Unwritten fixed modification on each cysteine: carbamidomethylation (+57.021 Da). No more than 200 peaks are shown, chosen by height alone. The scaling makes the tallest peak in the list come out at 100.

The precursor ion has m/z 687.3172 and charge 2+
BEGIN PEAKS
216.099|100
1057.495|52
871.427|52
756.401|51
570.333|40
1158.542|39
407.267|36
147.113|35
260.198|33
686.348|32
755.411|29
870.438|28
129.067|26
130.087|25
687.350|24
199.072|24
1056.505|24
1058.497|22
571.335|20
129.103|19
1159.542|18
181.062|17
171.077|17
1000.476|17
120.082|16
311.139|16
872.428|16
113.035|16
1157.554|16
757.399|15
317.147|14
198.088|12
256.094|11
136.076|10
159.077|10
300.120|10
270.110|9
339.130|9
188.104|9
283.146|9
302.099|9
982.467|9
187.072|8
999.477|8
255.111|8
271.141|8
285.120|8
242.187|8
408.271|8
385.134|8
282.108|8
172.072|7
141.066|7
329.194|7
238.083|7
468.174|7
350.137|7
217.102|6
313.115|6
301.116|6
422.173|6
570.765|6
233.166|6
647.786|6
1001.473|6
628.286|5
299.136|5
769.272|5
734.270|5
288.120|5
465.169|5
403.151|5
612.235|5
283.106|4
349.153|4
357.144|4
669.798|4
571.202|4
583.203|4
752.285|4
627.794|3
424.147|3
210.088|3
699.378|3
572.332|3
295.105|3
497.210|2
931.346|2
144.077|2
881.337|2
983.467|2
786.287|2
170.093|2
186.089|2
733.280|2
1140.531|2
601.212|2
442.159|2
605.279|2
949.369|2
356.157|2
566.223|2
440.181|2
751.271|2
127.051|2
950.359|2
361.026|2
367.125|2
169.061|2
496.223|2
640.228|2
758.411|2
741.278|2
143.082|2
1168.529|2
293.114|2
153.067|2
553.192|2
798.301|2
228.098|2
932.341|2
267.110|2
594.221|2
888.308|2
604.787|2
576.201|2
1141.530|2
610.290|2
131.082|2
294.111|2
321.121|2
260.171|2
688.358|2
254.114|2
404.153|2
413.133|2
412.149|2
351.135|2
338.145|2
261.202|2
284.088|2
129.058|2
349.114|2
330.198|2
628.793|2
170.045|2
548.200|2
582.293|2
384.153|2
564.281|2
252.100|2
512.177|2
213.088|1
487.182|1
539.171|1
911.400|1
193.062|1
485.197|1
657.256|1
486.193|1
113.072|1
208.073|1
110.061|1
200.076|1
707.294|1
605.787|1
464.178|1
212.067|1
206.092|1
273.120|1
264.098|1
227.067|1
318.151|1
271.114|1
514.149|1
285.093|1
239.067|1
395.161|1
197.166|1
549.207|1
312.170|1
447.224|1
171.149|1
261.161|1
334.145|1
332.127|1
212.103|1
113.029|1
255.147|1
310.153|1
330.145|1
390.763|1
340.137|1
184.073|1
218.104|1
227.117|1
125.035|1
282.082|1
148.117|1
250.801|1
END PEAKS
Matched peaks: y1 +K (147.11), y2 +L (260.20), y3 +F (407.27), y4 +Y (570.33), y5 +Q(deam) (699.38), y6 +G (756.40), y7 +D (871.43), y8 +E (1000.48), y9 +G (1057.50), y10 +T (1158.54), b2 +TN (216.10), b3 +T (317.15), y1-H2O (129.10), y1-NH3 (130.09), y2-H2O (242.19), y8-H2O (982.47), y10-H2O (1140.53), y10-H2O^2+ (570.77), y11-H2O^2+ (627.79), y11-NH3^2+ (628.29), b2-H2O (198.09), b2-NH3 (199.07), b3-H2O (299.14), b3-NH3 (300.12), b4-H2O (356.16), b4-NH3 (357.14), b5-H2O (485.20), b5-NH3 (486.19), b6-NH3 (601.21), b7-H2O (657.26), b8-H2O (786.29), b9-H2O (949.37), b9-NH3 (950.36), a2 (188.10), int TG-CO (131.08), int TG-H2O (141.07), int TG (159.08), int GE-H2O (169.06), int GE (187.07), int FL-CO (233.17), int NTG-H2O (255.11), int FL (261.16), int TGE-H2O (270.11), int NTG (273.12), int YF-CO (283.15), int GED-H2O (284.09), int TGE (288.12), int Q(deam)Y (293.11), int GED (302.10), int YF (311.14), int GQ(deam)Y (350.14), int TGED (403.15), int GQ(deam)YF (497.21), imm F (120.08), imm Y (136.08), y1 13C (148.12), b2-NH3 13C (200.08), b2 13C (217.10), b2 13C2 (218.10), y2 13C (261.20), int TGE-H2O 13C (271.11), b3 13C (318.15), int TGED 13C (404.15), y3 13C (408.27), y4 13C (571.34), y6 13C (757.40), y7 13C (872.43), y8-H2O 13C (983.47), y8 13C (1001.47), y9 13C (1058.50), y10-H2O 13C (1141.53), y10 13C (1159.54)
Possible identities:
1. TNTGEDGQ(deam)YFLK (high, 99%)
Modified residues: deamidation on Q8
Monoisotopic mass: 1372.6147 Da
Intensity explained: 62%
From protein: RNA-binding protein Nova-1 (NOVA1, P51513)
Protein positions: 42-53
Order not shown by the fragments: T1-N2

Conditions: Organism(s): Homo sapiens. Proteins were digested with trypsin. Ions fragmented via HCD.